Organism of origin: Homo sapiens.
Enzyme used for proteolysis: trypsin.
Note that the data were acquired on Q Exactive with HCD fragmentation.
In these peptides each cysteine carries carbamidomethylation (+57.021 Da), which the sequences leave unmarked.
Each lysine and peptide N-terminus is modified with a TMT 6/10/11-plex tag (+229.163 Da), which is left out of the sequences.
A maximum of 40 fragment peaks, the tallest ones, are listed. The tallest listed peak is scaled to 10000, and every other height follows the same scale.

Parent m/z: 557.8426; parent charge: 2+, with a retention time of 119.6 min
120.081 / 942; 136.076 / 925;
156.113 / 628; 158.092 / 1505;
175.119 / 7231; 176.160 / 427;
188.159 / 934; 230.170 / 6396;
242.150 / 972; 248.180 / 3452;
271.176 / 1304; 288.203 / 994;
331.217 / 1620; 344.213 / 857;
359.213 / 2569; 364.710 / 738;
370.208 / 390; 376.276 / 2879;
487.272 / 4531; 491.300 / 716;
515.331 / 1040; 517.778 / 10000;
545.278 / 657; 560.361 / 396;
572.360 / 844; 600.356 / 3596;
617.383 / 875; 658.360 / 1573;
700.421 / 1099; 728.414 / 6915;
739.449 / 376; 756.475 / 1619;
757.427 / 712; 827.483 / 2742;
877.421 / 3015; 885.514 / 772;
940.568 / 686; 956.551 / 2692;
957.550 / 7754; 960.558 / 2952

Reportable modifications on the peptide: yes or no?
No, there is none to report.

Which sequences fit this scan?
{"EQLQVLR": "very strong, 99%"}

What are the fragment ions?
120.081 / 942 none; 136.076 / 925 none;
156.113 / 628 none; 158.092 / 1505 y1-NH3;
175.119 / 7231 y1; 176.160 / 427 none;
188.159 / 934 none; 230.170 / 6396 whole tag;
242.150 / 972 int QL; 248.180 / 3452 none;
271.176 / 1304 y2-NH3; 288.203 / 994 y2;
331.217 / 1620 a1; 344.213 / 857 none;
359.213 / 2569 b1; 364.710 / 738 none;
370.208 / 390 int QLQ; 376.276 / 2879 none;
487.272 / 4531 b2; 491.300 / 716 none;
515.331 / 1040 y4; 517.778 / 10000 none;
545.278 / 657 none; 560.361 / 396 none;
572.360 / 844 a3; 600.356 / 3596 b3;
617.383 / 875 none; 658.360 / 1573 none;
700.421 / 1099 a4; 728.414 / 6915 b4;
739.449 / 376 y6-NH3; 756.475 / 1619 y6;
757.427 / 712 none; 827.483 / 2742 b5;
877.421 / 3015 none; 885.514 / 772 none;
940.568 / 686 b6; 956.551 / 2692 none;
957.550 / 7754 none; 960.558 / 2952 none

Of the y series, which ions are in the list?
y1, y2, y4 and y6.

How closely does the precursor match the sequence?
Against the calculated m/z of 557.8427, the error is -0.2 ppm.

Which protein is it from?
Engulfment and cell motility protein 3 (ELMO3, Q96BJ8), residues 310 to 316.

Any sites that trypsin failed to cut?
Zero.